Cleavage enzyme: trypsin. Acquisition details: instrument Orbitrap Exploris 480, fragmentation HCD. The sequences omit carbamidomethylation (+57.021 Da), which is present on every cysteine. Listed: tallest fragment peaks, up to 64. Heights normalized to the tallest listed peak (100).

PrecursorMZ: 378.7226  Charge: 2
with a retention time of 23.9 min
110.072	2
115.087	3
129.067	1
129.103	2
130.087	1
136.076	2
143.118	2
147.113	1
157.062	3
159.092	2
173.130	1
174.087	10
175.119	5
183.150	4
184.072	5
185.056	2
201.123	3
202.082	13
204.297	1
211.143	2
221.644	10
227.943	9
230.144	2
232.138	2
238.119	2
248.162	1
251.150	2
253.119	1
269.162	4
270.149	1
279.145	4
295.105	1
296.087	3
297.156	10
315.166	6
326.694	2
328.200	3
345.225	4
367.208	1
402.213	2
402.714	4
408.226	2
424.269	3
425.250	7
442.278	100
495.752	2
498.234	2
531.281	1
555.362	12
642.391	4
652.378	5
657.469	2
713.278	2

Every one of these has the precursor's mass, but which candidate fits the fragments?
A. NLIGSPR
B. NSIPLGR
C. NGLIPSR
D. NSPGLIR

B; NSIPLGR.

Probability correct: 0.99
Identified fragments: 442.278 [y4]; 202.082 [b2]; 555.362 [y5]; 221.644 [y4^2]; 174.087 [a2]; 297.156 [b3-18]; 425.250 [y4-17]; 315.166 [b3]; 184.072 [b2-18]; 175.119 [y1]; 345.225 [y3]; 642.391 [y6]; 183.150 [int(IP-28)]; 424.269 [y4-18]; 328.200 [y3-17]; 201.123 [int(SI)]; 211.143 [int(IP)]; 185.056 [b2-17]; 232.138 [y2]; 173.130 [int(SI-28)]